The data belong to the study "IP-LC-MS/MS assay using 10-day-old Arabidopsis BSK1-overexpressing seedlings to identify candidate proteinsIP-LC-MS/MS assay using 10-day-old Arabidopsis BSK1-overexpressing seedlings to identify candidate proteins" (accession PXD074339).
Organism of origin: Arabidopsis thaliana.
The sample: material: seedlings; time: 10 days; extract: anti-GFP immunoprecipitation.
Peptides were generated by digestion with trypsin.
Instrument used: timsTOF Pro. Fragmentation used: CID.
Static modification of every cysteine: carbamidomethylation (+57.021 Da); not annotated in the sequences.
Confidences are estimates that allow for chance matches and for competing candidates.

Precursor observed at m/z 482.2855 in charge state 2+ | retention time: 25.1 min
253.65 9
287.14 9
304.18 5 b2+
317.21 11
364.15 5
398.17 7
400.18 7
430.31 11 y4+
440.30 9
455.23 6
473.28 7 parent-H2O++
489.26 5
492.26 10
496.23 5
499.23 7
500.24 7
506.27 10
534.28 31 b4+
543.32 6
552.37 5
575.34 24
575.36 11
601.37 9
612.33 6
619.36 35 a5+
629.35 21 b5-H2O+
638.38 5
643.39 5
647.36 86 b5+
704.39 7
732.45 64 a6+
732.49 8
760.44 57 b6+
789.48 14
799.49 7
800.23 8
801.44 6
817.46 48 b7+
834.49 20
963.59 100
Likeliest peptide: FRETLLGK [highly likely, 95%]
Elemental formula: C44H74N12O12
Bonds covered: 5 of 7